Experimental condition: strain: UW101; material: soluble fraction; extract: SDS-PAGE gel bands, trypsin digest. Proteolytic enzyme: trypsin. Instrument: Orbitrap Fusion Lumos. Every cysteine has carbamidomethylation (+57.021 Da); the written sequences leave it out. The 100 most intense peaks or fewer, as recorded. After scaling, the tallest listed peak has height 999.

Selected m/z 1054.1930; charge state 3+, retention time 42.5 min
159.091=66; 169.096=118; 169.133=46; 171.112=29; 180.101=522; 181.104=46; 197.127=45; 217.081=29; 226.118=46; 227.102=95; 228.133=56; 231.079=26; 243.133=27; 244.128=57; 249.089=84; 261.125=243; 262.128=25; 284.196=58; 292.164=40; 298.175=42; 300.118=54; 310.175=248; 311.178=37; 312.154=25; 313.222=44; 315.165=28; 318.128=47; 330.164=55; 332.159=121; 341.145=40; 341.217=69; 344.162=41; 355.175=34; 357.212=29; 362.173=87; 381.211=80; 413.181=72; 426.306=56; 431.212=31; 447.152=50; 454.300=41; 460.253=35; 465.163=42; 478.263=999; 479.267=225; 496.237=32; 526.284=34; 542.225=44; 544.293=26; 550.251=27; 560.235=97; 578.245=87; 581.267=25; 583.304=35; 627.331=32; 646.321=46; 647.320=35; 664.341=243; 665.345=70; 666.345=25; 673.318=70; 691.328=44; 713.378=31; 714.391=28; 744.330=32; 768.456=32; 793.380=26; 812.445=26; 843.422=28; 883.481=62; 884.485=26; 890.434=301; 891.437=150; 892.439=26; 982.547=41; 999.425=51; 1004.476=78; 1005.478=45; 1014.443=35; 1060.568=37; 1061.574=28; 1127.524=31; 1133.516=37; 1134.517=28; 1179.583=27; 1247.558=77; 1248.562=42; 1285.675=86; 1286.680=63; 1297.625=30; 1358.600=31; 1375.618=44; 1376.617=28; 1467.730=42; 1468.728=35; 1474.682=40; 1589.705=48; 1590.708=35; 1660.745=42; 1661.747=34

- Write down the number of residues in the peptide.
  Its length is 28 residues.

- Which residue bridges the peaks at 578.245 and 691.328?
  The separation is 113.083, consistent with leucine or isoleucine (L/I) at residue mass 113.084.

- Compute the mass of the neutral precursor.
  The calculation (m/z − 1.00728) × 3 returns 3159.557 Da.

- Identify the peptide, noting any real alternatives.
  IM[Oxidation]TSELLGLGLLDKADVQNENPEWPAYK - 99%

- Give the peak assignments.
  imm. W 159.091; int(PA) 169.096; int(LG) 171.112; b2-64 197.127; int(SE) 217.081; int(PE) 227.102; int(VQ) 228.133; int(M[Oxidation]T-18) 231.079; int(EL) 243.133; int(DK) 244.128; int(M[Oxidation]T) 249.089; b2 261.125; b2 M+1 262.128; int(LLG) 284.196; y2-18 292.164; b3-64 298.175; int(TSE-18) 300.118; y2 310.175; y2 M+1 311.178; int(SEL-18) 312.154; int(DKA) 315.165; int(TSE) 318.128; int(SEL) 330.164; int(PAY) 332.159; int(ENP) 341.145; int(LGLG) 341.217; b3-18 344.162; int(WPA) 355.175; int(LDK) 357.212; b3 362.173; y3 381.211; int(PEW) 413.181; int(TSEL) 431.212; y4-18 460.253; int(M[Oxidation]TSE) 465.163; y4 478.263; y4 M+1 479.267; a5 550.251; b5-18 560.235; b5 578.245; int(PEWPA) 581.267; b6-64 627.331; y5 664.341; y5 M+1 665.345; y5 M+2 666.345; b6-18 673.318; b6 691.328; int(PEWPAY) 744.330; y6 793.380; b8-18 843.422; y7 890.434; y7 M+1 891.437; y7 M+2 892.439; y8 1004.476; y8 M+1 1005.478; y9 1133.516; y9 M+1 1134.517; y10 1247.558; y10 M+1 1248.562; y11-17 1358.600; y11 1375.618; y11 M+1 1376.617; y12 1474.682; y13 1589.705; y13 M+1 1590.708; y14 1660.745; y14 M+1 1661.747

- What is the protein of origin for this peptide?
  Xaa-Pro aminopeptidase (Fjoh_0688, A5FM47), residues 323 to 350.

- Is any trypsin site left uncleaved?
  The peptide has 1, after K14.

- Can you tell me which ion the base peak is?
  m/z 478.263 = y4; the last 4 residues (PAYK), charge 1+.